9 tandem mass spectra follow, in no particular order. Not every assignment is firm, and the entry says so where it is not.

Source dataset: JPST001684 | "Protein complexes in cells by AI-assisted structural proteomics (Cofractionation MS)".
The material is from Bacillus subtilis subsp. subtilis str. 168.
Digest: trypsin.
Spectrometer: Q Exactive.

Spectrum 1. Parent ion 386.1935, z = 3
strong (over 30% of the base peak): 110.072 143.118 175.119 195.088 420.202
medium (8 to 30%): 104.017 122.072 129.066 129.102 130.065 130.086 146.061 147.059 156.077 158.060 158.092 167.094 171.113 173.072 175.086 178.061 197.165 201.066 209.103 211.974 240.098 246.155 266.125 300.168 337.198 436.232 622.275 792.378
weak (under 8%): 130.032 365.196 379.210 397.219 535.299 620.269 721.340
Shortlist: {"GLGHAVW[+15.9949]C[+71.0371]AR": 0.40, "other": 0.60}
Ion assignments: y1 175.119, y2 246.155, y3 420.202, y4 622.275, y5 721.340, y6 792.378, b2 171.113, b4 365.196, b5 436.232, b6 535.299, y1-17 158.092, a2 143.118, a4 337.198, int(GH-28) 167.094, int(GH) 195.088, int(HA) 209.103, int(GHA) 266.125, int(LGHA) 379.210, imm. H 110.072

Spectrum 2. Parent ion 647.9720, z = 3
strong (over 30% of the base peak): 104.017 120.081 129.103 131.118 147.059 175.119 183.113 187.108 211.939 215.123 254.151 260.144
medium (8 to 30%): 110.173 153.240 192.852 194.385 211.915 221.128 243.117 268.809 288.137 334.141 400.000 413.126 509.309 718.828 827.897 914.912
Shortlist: {"IC[+71.0371]AFDFIEEDN[+0.9840]RIER": 0.55, "other": 0.45}
Ion assignments: y1 175.119, y11^2+ 718.828, y13^2+ 827.897, y14^2+ 914.912, b2 288.137, a2 260.144, int(AFD) 334.141, imm. F 120.081

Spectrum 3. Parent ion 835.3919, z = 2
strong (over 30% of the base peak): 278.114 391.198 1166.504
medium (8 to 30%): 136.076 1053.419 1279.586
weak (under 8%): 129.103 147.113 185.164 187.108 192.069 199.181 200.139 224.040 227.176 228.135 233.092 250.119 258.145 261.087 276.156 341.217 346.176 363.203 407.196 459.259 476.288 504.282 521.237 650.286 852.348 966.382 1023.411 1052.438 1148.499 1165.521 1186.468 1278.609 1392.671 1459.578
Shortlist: {"YNIILSNSDQ[Deamidated]NMEK": 0.90, "YNIILSNSDQN[Deamidated]MEK": 0.05}
Theoretical neutral mass: 1668.7665 Da; Precursor error: +1.6 ppm; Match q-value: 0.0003; From protein: Catabolite control protein A (ccpA, P25144)
Ion assignments for the first candidate: y1 147.113, y2 276.156, y3 407.196, y4 521.237, y5 650.286, y7 852.348, y8 966.382, y9 1053.419, y10 1166.504, y11 1279.586, y12 1392.671, b2 278.114, b3 391.198, b4 504.282, y1-18 129.103, y2-18 258.145, y10-18 1148.499, b2-17 261.087, a2 250.119, a3 363.203, a4 476.288, int(II-28) 199.181, int(NI-28) 200.139, int(II) 227.176, int(NI) 228.135, int(NII) 341.217, imm. Y 136.076

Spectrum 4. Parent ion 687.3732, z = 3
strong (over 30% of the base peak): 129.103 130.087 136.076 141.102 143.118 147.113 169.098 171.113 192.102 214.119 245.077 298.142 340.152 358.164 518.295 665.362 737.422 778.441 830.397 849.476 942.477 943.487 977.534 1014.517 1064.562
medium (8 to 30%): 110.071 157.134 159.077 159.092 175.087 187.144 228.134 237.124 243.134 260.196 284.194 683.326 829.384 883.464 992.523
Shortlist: {"E[Methyl]ALEQAINISQALFSGNIK": 0.40, "EALE[Methyl]QAINISQALFSGNIK": 0.40, "other": 0.20}
From protein: Tyrosine--tRNA ligase 1 (tyrS1, P22326)
Ion assignments for the first candidate: y1 147.113, y2 260.196, y5 518.295, y6 665.362, y7 778.441, y8 849.476, y9 977.534, y10 1064.562, b8 883.464, y1-18 129.103, y1-17 130.087

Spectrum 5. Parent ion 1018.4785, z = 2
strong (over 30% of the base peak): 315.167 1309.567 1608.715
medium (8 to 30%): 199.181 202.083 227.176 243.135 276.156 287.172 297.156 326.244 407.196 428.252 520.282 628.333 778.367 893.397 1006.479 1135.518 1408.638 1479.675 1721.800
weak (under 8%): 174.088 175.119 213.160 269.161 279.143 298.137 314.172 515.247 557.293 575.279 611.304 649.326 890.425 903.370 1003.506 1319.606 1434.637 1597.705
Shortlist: no reliable match

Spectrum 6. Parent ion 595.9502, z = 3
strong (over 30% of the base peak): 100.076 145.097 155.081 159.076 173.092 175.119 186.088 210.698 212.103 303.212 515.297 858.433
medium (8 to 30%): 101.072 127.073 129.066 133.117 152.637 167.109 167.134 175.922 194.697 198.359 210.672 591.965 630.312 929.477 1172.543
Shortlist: {"ATGAGQQDQAEVDPN[Deamidated]KR": 0.99}
Theoretical neutral mass: 1784.8289 Da; Precursor error: -0.1 ppm; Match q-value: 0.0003; From protein: Dihydrolipoyllysine-residue acetyltransferase component of pyruvate dehydrogenase complex (pdhC, P21883)
Ion assignments: y1 175.119, y2 303.212, y4 515.297, y5 630.312, y7 858.433, y8 929.477, y10 1172.543, b2 173.092, b2-18 155.081, b3-18 212.103, a2 145.097, int(GA) 129.066, int(TG) 159.076, int(GQ) 186.088, imm. Q 101.072

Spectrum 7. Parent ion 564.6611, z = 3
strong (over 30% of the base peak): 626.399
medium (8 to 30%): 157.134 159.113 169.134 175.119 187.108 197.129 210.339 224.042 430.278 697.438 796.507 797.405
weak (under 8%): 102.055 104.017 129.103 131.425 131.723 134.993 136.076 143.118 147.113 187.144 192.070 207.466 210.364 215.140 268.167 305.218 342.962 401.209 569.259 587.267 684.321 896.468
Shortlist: {"LTN[Deamidated]GEAPIVVAPVAAIR": 0.90}
Theoretical neutral mass: 1690.9618 Da; Precursor error: -0.2 ppm; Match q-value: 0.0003; From protein: Transcription-repair-coupling factor (mfd, P37474)
Ion assignments: y1 175.119, y4 430.278, y6 626.399, y7 697.438, y8 796.507, b2 215.140, b6 587.267, b7 684.321, b8 797.405, b9 896.468, b2-18 197.129, b6-18 569.259, a2 187.144, int(VAP) 268.167, imm. E 102.055

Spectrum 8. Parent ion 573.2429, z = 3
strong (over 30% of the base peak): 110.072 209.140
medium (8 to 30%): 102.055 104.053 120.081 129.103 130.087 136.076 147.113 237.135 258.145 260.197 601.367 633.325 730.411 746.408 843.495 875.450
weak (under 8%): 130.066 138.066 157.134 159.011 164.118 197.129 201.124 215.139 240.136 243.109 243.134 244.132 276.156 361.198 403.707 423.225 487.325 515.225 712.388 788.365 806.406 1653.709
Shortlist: {"HVYDMM[Oxidation]HFW[Dioxidation]FEK": 0.40, "HVYDM[Oxidation]MHFW[Dioxidation]FEK": 0.40, "other": 0.20}
Ion assignments for the first candidate: y1 147.113, y2 276.156, y3 423.225, y5 788.365, b2 237.135, b4 515.225, y1-18 129.103, y1-17 130.087, y2-18 258.145, a2 209.140, imm. E 102.055, imm. M 104.053, imm. H 110.072, imm. F 120.081, imm. Y 136.076

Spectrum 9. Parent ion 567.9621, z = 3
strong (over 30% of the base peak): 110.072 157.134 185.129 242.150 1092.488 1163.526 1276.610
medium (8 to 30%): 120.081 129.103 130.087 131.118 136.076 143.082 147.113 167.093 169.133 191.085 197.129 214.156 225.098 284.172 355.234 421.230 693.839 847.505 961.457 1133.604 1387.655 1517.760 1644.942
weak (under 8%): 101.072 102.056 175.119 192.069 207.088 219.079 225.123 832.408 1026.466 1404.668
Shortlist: unidentified